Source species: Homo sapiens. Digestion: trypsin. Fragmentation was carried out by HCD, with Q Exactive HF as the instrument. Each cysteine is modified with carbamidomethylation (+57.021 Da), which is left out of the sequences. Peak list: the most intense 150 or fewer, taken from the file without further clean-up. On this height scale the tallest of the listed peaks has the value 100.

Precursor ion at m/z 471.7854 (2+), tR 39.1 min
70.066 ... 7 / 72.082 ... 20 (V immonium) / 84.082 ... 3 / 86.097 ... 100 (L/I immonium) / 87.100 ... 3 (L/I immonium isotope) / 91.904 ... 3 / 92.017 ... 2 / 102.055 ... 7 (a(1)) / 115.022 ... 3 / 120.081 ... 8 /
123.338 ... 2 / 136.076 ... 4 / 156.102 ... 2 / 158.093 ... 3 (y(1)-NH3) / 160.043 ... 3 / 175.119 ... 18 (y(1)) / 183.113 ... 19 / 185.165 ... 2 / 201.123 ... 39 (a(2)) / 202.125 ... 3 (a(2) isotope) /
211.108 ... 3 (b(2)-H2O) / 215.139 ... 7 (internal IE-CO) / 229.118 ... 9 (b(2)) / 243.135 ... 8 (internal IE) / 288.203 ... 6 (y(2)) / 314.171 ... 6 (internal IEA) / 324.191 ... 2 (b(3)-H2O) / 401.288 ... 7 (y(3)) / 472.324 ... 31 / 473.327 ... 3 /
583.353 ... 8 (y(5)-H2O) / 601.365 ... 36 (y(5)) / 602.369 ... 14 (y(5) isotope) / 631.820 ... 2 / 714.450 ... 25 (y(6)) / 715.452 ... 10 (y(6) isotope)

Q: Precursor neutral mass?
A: 941.556 Da, the result of (m/z minus 1.00728) times 2.

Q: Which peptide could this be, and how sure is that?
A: EVIEALLR
Reliability: near certain, 98%
Next best: n/a

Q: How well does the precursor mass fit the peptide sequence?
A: Theoretical m/z = 471.7846, thus error = +1.8 ppm.